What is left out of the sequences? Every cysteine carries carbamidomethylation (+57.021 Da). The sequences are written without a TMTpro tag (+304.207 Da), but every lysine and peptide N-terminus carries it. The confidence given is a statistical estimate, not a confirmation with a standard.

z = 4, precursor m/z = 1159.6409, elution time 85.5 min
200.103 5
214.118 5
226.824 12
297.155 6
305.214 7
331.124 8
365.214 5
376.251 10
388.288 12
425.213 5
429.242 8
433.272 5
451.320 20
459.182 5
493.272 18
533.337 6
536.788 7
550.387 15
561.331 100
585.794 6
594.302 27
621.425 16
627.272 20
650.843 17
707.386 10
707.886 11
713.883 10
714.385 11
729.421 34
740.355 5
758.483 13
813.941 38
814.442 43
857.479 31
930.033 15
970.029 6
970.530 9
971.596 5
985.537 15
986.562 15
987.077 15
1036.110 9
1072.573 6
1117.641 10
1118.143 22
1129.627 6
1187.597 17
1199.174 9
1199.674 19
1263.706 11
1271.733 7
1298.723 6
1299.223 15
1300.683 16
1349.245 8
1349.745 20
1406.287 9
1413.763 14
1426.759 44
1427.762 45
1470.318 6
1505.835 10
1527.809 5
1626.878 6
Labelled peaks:
ion	m/z
y1 +K	451.320
y2 +V	550.387
y3 +A	621.425
y4 +H	758.483
y8	1129.627
y11 +PEA	1426.759
y11++	713.883
y12++ +K	930.033
y14++ +VL	1036.110
y15++ +Y	1117.641
y16++ +Y	1199.174
y18++ +AQ	1298.723
y19++ +T	1349.245
b1 +A	376.251
b2 +G	433.272
b3 +Q	561.331
b5 +PA	729.421
b6 +Q	857.479
b7 +Q	985.537
b8 +S	1072.573
b9 +D	1187.597
b10 +L	1300.683
b11 +I	1413.763
b12 +N	1527.809
b13 +V	1626.878
a3	533.337
int AQ	200.103
int NV	214.118
int QPA	297.155
int QSD	331.124
int QPAQ	425.213
int QQSD	459.182
int PAQQSD	627.272
intact tag	305.214
y11++ iso1	714.385
y15++ iso1	1118.143
y16++ iso1	1199.674
y18++ iso1	1299.223
y19++ iso1	1349.745
y11 iso1	1427.762
Plausible peptides:
1. AGQPAQQSDLINVAQLTAQYYVLKPEAGNAEHAVK [0.99]
PTMs: only the fixed ones
Formula: C188[13C]21H335N49[15N]6O62
Monoisotopic mass: 4634.5278 Da
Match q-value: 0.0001
Measured neutral mass: 4634.534 Da
Stretches of unproven order: P4-A5, A14-L16, A18-Q19, V22-L23, P25-A27, G28-E31

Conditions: Enzymatic digestion was performed using trypsin. MS used: Orbitrap Fusion Lumos.